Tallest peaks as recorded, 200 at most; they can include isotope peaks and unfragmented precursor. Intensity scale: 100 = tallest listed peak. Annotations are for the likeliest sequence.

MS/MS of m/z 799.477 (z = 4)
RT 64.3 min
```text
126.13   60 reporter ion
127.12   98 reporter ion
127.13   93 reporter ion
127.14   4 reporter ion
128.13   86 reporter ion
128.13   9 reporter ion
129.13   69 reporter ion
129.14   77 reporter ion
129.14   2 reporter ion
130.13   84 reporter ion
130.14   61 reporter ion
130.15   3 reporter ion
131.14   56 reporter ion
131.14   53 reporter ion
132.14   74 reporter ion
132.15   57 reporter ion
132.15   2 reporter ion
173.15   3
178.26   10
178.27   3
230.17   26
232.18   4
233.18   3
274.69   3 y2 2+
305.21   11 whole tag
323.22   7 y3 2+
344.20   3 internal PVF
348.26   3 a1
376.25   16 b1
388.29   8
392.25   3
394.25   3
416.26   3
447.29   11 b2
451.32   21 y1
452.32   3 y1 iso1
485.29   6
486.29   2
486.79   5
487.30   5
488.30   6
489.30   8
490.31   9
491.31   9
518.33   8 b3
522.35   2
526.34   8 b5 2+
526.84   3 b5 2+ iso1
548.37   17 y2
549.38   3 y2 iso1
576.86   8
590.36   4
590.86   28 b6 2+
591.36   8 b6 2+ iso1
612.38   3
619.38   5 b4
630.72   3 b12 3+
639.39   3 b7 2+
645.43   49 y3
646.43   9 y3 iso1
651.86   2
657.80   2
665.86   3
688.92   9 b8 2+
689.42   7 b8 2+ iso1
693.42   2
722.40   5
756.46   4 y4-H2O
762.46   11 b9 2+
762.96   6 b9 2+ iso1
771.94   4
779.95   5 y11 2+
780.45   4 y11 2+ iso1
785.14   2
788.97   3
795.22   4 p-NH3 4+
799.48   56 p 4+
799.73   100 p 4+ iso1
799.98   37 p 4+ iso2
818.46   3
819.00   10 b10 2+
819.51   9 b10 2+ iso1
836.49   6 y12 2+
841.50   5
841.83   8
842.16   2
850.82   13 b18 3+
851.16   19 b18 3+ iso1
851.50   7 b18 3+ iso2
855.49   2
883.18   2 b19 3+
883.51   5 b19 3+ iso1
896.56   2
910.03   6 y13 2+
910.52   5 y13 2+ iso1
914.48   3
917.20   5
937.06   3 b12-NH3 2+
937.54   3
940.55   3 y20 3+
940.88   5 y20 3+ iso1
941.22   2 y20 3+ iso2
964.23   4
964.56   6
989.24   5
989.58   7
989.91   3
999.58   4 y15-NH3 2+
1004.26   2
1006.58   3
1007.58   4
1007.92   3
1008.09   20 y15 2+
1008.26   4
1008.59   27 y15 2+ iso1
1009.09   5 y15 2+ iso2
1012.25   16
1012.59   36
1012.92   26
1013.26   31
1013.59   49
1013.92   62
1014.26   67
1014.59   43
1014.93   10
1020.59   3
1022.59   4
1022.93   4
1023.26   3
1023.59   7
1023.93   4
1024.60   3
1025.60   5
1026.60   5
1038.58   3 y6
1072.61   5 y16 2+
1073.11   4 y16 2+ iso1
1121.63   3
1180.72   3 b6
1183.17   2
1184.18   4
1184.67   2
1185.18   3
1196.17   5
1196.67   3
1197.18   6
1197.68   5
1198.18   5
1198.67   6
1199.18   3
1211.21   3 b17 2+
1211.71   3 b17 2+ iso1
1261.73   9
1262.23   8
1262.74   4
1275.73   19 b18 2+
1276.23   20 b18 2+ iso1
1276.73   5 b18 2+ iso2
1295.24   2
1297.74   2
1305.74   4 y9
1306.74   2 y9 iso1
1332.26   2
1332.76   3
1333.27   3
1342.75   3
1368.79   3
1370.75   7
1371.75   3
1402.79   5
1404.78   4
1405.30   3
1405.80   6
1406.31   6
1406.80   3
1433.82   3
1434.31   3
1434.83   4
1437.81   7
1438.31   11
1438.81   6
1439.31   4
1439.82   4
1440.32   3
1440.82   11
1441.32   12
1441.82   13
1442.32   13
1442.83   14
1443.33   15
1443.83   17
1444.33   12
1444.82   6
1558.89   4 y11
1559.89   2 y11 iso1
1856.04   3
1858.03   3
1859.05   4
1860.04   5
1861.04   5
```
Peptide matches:
* [TMTpro]-AAATK[TMTpro]EPVFIPRPGITYEPPK[TMTpro] - 99%
Mods: a TMTpro tag on the N-terminus, a TMTpro tag on K5 and a TMTpro tag on K21; Formula: C131[13C]21H243N29[15N]6O38; Monoisotopic mass: 3193.8685 Da; Bonds covered: 16 of 20; Taxon: Mus musculus; Observed mass: 3193.879 Da

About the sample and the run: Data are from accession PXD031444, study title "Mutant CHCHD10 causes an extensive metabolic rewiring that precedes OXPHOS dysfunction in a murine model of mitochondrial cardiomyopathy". The sample under study is from Mus musculus. Digestion of the proteins employed trypsin. Instrument: Orbitrap Fusion Lumos (fragmentation by HCD).